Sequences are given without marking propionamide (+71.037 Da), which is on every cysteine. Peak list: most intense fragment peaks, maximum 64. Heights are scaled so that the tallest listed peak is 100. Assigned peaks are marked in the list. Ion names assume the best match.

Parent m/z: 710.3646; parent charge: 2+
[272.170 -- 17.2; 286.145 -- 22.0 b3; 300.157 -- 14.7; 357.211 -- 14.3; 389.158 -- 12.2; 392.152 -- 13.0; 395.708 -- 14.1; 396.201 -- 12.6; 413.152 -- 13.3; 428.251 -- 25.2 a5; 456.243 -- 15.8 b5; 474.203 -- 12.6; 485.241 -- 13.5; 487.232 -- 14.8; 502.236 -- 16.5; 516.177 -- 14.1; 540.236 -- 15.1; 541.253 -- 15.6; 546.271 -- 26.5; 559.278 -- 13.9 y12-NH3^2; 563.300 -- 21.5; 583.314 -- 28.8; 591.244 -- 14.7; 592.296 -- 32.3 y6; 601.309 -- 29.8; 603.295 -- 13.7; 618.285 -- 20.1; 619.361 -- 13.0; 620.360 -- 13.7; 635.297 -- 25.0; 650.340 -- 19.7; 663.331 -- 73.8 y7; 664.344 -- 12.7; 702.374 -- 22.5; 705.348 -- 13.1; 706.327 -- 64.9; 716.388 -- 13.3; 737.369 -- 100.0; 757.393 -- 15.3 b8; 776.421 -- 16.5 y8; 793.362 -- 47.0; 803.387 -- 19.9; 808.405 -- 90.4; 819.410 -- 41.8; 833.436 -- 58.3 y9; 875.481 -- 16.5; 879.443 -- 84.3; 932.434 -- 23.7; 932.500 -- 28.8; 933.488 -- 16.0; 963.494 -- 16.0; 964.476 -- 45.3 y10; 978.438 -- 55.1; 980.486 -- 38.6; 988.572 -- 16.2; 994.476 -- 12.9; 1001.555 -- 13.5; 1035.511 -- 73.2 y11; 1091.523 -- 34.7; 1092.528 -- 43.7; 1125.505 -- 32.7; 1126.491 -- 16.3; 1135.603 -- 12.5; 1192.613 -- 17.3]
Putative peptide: DIGVAMGIAGSDVSK, 0.99
Formula: C59H102N16O22S
Matched intensity: 23%
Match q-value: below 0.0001
Neutral mass: 1418.715 Da
Specificity: one end was not made by the enzyme
Residues the ladder does not order: D1-G3, G10-K15

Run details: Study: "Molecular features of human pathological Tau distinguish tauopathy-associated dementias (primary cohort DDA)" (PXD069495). The origin of the sample is Homo sapiens. Recorded for this sample: material: cerebral cortex; clinical group: chronic traumatic encephalopathy; extract: sarkosyl-insoluble fraction. Protein digestion was performed with trypsin. Note that the instrument was timsTOF Pro.